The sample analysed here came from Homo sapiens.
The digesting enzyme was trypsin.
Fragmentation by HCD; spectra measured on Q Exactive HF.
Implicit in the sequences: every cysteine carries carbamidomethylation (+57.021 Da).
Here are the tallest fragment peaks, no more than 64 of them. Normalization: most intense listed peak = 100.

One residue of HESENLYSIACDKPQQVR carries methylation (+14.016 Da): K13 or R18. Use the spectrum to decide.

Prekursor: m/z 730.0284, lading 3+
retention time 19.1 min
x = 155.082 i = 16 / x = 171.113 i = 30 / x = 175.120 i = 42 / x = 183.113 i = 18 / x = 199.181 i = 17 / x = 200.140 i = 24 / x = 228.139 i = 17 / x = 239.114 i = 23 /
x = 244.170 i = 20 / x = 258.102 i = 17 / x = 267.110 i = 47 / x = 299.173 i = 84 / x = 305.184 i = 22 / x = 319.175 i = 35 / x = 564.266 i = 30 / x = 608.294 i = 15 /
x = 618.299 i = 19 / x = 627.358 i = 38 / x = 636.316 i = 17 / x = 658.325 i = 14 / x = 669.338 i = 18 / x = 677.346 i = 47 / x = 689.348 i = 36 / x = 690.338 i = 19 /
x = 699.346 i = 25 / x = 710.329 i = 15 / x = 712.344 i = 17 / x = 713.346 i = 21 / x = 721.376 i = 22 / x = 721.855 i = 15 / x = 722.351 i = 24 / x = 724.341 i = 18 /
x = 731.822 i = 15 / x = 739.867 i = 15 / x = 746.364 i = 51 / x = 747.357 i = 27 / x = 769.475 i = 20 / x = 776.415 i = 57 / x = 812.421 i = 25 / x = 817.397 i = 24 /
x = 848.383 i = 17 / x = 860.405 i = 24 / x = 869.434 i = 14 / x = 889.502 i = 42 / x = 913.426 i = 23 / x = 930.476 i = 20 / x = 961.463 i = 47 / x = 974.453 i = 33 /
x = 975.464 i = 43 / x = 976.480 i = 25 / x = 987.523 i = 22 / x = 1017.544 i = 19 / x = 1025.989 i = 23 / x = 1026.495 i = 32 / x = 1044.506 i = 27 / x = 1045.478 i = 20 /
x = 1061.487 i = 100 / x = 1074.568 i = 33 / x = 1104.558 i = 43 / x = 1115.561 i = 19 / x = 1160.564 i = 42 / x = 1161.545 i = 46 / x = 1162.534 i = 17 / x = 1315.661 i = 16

The modification must be on K13, not on R18, to fit y1 at 175.120 and y5 at 627.358. Localized to K13: HESENLYSIACDK(me)PQQVR.

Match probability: 85%
Explained peaks:
m/z 175.120: y1
m/z 239.114: a2
m/z 267.110: b2
m/z 627.358: y5
m/z 724.341: precursor-NH3 3+
m/z 739.867: y12 2+
m/z 769.475: y6
m/z 961.463: y16 2+
m/z 1025.989: y17 2+
m/z 1026.495: y8-H2O
m/z 1044.506: y8
m/z 1115.561: y9
m/z 1315.661: y11